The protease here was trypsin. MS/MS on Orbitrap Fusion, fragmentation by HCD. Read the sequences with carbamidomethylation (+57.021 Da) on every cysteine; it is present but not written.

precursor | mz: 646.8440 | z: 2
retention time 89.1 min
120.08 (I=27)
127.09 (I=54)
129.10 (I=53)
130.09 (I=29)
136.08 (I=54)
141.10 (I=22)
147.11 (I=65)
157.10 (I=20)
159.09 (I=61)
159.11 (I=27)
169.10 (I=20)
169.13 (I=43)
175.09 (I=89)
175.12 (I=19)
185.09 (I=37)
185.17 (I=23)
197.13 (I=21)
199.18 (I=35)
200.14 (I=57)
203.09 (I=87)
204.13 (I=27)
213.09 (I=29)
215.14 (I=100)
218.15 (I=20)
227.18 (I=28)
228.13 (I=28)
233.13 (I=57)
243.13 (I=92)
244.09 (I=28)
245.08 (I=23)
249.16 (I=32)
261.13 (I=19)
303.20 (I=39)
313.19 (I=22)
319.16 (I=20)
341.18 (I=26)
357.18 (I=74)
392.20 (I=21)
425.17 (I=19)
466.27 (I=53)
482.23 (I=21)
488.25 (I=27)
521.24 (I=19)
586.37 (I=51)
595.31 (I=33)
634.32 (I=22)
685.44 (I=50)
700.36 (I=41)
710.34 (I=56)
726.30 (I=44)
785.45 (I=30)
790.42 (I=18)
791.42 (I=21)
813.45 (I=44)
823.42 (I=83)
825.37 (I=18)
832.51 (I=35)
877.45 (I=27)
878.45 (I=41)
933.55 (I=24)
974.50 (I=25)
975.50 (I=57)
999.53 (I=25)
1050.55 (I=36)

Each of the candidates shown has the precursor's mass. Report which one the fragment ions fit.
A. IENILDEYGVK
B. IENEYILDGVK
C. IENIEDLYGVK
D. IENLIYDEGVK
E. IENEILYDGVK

It is A, IENILDEYGVK.

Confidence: 0.99
Interpreted peaks: 147.11 [y1] | 303.20 [y3] | 466.27 [y4] | 595.31 [y5] | 710.34 [y6] | 823.42 [y7] | 1050.55 [y9] | 243.13 [b2] | 357.18 [b3] | 129.10 [y1-H2O] | 130.09 [y1-NH3] | 215.14 [a2] | 136.08 [imm(Y)]
Probable second peptide in the scan: AMLPSGVLENMK (2+), giving 203.09 [b2] | 392.20 [y3] | 521.24 [y4] | 634.32 [y5] | 790.42 [y7] | 877.45 [y8] | 974.50 [y9]